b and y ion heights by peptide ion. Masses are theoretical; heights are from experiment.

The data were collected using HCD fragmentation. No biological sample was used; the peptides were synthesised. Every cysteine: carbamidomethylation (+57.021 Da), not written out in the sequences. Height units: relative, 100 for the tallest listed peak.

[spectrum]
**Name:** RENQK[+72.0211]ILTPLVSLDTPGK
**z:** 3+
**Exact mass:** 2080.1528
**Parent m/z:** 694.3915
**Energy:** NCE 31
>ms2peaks
- 147.113,10 [y1]
- 204.134,6 [y2]
- 264.630,1 [b4++]
- 286.151,2 [b2]
- 301.187,64 [y3]
- 364.688,81 [b5++]
- 400.194,3 [b3]
- 402.235,23 [y4]
- 408.727,2 [y8++]
- 421.230,14 [b6++]
- 477.772,10 [b7++]
- 513.795,38 [y10++]
- 517.262,12 [y5]
- 528.253,11 [b4]
- 528.296,39 [b8++]
- 564.319,3 [y11++]
- 576.822,3 [b9++]
- 630.346,12 [y6]
- 633.364,2 [b10++]
- 677.403,1 [y13++]
- 717.378,48 [y7]
- 726.414,13 [b12++]
- 728.369,72 [b5]
- 816.446,46 [y8]
- 840.470,1 [b14++]
- 841.453,76 [b6]
- 890.994,2 [b15++]
- 929.530,20 [y9]
- 939.520,1 [b16++]
- 954.537,31 [b7]
- 1026.583,100 [y10]
- 1055.584,48 [b8]
- 1127.631,13 [y11]
- 1240.715,4 [y12]
- 1265.721,5 [b10]
- 1353.799,1 [y13]
- 1364.790,1 [b11]
- 1553.915,1 [y14]

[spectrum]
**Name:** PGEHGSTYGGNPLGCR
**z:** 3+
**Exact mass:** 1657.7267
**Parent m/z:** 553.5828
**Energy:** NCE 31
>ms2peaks
- 155.081,3 [b2]
- 175.119,9 [y1]
- 211.095,2 [b4++]
- 239.606,1 [b5++]
- 253.131,4 [y4++]
- 283.122,4 [b6++]
- 284.124,2 [b3]
- 301.658,52 [y5++]
- 333.646,3 [b7++]
- 335.150,2 [y2]
- 358.679,1 [y6++]
- 392.171,59 [y3]
- 415.177,5 [b8++]
- 421.183,7 [b4]
- 443.688,2 [b9++]
- 478.204,2 [b5]
- 505.255,34 [y4]
- 529.220,8 [b11++]
- 547.756,1 [y10++]
- 565.237,6 [b6]
- 591.272,3 [y11++]
- 602.308,100 [y5]
- 666.284,10 [b7]
- 716.351,9 [y6]
- 773.372,6 [y7]
- 781.344,2 [y15++]
- 829.348,8 [b8]
- 830.394,15 [y8]
- 886.369,4 [b9]
- 943.390,21 [b10]
- 993.457,5 [y9]
- 1057.433,26 [b11]
- 1094.505,1 [y10]

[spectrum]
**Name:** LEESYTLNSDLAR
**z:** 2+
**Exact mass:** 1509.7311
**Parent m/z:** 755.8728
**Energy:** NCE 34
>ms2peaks
- 175.119,25 [y1]
- 243.134,66 [b2]
- 246.156,7 [y2]
- 338.175,1 [y6++]
- 359.240,33 [y3]
- 372.177,12 [b3]
- 459.209,6 [b4]
- 474.267,5 [y4]
- 561.299,21 [y5]
- 622.272,1 [b5]
- 634.810,3 [y11++]
- 675.342,58 [y6]
- 723.320,1 [b6]
- 788.426,58 [y7]
- 889.474,100 [y8]
- 1052.537,51 [y9]
- 1139.569,65 [y10]
- 1268.612,61 [y11]
- 1397.654,8 [y12]

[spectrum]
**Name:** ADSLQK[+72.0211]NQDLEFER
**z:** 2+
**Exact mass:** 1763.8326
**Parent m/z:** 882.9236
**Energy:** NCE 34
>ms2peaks
- 175.119,100 [y1]
- 187.071,41 [b2]
- 274.103,73 [b3]
- 451.230,53 [y3]
- 580.273,39 [y4]
- 693.357,39 [y5]
- 1050.485,73 [y8]
- 1250.601,92 [y9]
- 1378.660,55 [y10]

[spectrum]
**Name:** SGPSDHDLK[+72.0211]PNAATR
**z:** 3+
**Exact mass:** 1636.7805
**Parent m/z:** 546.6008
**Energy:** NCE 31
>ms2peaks
- 145.061,7 [b2]
- 175.119,22 [y1]
- 242.114,1 [b3]
- 276.167,8 [y2]
- 315.172,39 [y6++]
- 347.204,17 [y3]
- 348.633,1 [b7++]
- 405.175,1 [b8++]
- 415.230,2 [y7++]
- 418.241,12 [y4]
- 505.233,2 [b9++]
- 532.284,28 [y5]
- 597.815,3 [y10++]
- 629.337,100 [y6]
- 646.299,1 [b12++]
- 696.258,7 [b7]
- 698.844,1 [y12++]
- 747.371,9 [y13++]
- 775.882,3 [y14++]
- 809.342,21 [b8]
- 829.453,7 [y7]
- 942.537,1 [y8]
- 1009.458,9 [b9]
- 1057.564,3 [y9]

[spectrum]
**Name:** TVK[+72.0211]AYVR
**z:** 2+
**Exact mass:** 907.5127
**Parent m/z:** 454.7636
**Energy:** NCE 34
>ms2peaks
- 175.119,17 [y1]
- 201.123,4 [b2]
- 274.187,2 [y2]
- 354.706,3 [y5++]
- 401.239,10 [b3]
- 404.240,1 [y6++]
- 437.251,6 [y3]
- 508.288,100 [y4]
- 708.404,87 [y5]
- 807.472,2 [y6]

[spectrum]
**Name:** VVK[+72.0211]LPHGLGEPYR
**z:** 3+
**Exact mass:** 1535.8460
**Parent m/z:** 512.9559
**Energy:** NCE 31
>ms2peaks
- 175.119,11 [y1]
- 199.144,7 [b2]
- 218.121,1 [y3++]
- 338.182,2 [y2]
- 367.695,3 [y6++]
- 399.260,3 [b3]
- 402.242,1 [b7++]
- 435.235,10 [y3]
- 464.735,8 [y8++]
- 487.295,1 [b9++]
- 513.262,100 [y9++]
- 564.278,1 [y4]
- 569.804,5 [y10++]
- 621.299,4 [y5]
- 669.862,19 [y11++]
- 719.396,3 [y12++]
- 734.383,6 [y6]
- 791.405,12 [y7]
- 803.477,1 [b7]
- 928.464,2 [y8]
- 1025.516,16 [y9]
- 1138.600,1 [y10]